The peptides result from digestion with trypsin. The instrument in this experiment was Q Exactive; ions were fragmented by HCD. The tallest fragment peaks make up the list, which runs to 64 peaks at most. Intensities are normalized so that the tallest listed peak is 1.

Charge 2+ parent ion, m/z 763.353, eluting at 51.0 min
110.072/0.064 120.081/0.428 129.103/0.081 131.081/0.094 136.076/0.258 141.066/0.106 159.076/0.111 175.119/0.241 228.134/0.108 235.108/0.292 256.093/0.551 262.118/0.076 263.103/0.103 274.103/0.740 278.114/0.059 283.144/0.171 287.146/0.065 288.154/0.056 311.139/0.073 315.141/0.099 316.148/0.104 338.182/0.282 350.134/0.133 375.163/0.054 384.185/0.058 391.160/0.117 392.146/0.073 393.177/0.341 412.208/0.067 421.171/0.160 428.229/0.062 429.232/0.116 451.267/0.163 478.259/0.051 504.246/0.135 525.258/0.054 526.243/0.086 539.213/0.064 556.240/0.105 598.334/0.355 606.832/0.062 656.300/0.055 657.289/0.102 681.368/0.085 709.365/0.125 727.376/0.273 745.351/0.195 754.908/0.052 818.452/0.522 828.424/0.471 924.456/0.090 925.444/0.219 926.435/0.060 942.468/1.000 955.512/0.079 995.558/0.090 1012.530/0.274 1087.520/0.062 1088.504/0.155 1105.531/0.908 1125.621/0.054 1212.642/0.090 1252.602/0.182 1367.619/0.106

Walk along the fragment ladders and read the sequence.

The neutral mass calculated from the precursor m/z 763.353 and charge 2+ is 1524.691 Da.

The y ions, taken from the C-terminus, build up from water plus a proton (19.018):
y1 175.119: +156.101 = R
y2 338.182: +163.063 = Y
y3 451.267: +113.085 = L/I
y4 598.334: +147.067 = F
y5 727.376: +129.042 = E
y6 828.424: +101.048 = T
y7 942.468: +114.044 = N
y8 1105.531: +163.063 = Y
y9 1252.602: +147.071 = F
y10 1367.619: +115.017 = D
The last y ion falls 158.08 short of MH+, which corresponds to possibly A + S, or G + T (order not shown)

The b ladder begins at 1.007 (a proton) and is read from the N-terminus:
b2 159.076: +158.069 = possibly A + S, or G + T (order not shown)
b3 274.103: +115.027 = D
b4 421.171: +147.068 = F

Together the steps give (158.069 Da)DFYNTEFLYR, with each open stretch written as its mass. I and L are not distinguished.

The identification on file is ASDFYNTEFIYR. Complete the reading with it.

AS accounts for the 158.069 gap (calc. 158.069).
Calculated mass 1524.689 Da; observed 1524.691 Da.

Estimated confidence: 99%
What each peak is: 120.081 is F immonium, 131.081 is a2, 136.076 is Y immonium, 141.066 is b2-H2O, 159.076 is b2, 175.119 is y1, 235.108 is internal DF-CO, 256.093 is b3-H2O, 263.103 is internal DF, 274.103 is b3, 278.114 is internal YN, 283.144 is internal FY-CO, 311.139 is internal FY, 338.182 is y2, 350.134 is internal SDF, 393.177 is a4, 421.171 is b4, 451.267 is y3, 598.334 is y4, 709.365 is y5-H2O, 727.376 is y5, 828.424 is y6, 924.456 is y7-H2O, 925.444 is y7-NH3, 942.468 is y7, 1087.520 is y8-H2O, 1088.504 is y8-NH3, 1105.531 is y8, 1252.602 is y9, 1367.619 is y10